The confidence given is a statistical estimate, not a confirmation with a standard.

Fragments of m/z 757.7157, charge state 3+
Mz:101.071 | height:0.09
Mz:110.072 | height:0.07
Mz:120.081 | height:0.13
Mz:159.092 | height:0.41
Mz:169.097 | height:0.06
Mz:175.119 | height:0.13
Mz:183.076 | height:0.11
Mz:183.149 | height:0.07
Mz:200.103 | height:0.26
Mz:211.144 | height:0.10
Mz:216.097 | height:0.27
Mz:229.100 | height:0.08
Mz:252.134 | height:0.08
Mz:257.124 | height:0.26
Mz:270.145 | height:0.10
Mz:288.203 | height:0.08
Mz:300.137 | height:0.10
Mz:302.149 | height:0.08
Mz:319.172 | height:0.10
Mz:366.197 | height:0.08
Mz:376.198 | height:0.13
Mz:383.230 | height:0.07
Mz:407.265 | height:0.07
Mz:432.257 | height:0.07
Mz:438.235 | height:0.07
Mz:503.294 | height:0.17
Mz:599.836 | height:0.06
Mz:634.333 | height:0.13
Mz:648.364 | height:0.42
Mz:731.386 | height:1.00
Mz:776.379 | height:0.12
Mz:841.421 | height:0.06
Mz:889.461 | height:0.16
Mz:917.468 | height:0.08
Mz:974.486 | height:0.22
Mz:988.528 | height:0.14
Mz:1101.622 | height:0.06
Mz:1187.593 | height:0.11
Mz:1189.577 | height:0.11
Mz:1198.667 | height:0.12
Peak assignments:
* 101.07 = immonium Q
* 120.08 = immonium F
* 159.09 = immonium W
* 169.10 = internal PA
* 175.12 = y1
* 183.08 = b2-NH3
* 200.10 = b2
* 216.10 = internal QS
* 229.10 = internal PM
* 252.13 = internal APT-H2O
* 257.12 = b3
* 270.15 = internal APT
* 300.14 = internal PMA
* 302.15 = y3-NH3
* 319.17 = y3
* 366.20 = y7(2+)
* 383.23 = internal PTAI
* 432.26 = y4
* 438.24 = internal PAPTA
* 503.29 = y5
* 634.33 = y6
* 731.39 = y7
* 841.42 = b9
* 917.47 = y8
* 974.49 = y9
* 1189.58 = y11
ID: AQGFPAPTAIQSQGWPMALSGR
Estimated probability: 99%
Close rivals: nothing close
Explained intensity: 72%; Cleavages seen: 12 of 21; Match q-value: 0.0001; Protein's organism: Neurospora crassa; Measured neutral mass: 2270.125 Da; Order not shown by the fragments: A1-Q2, F4-A9, I10-Q11, S12-Q13, S20-G21

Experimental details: Sample origin: Neurospora crassa. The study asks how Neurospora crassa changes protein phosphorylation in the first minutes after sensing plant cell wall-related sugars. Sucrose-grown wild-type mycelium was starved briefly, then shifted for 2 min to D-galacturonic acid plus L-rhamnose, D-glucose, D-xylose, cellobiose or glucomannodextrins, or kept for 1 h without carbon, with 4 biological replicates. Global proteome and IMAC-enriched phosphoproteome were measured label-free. Experimental condition: strain: FGSC 2489; genotype: wild type; medium: Vogel's salts, pre-grown on 2% sucrose; treatment: glucomannodextrins; dose: 2 mM; time: 2 minute. Cleaved with trypsin. The data come from Q Exactive.